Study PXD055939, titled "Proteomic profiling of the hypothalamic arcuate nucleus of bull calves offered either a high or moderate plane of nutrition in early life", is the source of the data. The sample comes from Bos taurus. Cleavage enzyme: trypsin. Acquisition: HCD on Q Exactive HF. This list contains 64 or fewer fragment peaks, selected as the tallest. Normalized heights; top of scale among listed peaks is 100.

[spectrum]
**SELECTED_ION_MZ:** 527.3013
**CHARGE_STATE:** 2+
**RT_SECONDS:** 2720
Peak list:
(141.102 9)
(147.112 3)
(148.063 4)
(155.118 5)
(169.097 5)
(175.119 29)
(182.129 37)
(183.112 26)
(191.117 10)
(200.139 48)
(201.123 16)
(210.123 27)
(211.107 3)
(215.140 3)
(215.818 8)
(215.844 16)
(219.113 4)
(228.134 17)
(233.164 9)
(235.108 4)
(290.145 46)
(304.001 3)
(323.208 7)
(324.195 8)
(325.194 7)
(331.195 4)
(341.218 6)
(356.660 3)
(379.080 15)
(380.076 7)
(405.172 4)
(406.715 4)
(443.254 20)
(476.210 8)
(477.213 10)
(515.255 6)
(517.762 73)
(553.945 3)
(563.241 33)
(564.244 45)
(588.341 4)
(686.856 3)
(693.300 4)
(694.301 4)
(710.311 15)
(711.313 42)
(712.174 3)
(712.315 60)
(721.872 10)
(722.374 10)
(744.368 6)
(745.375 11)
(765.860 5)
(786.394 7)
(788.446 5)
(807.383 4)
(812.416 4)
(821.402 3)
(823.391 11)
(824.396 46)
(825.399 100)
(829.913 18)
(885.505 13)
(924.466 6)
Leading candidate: none found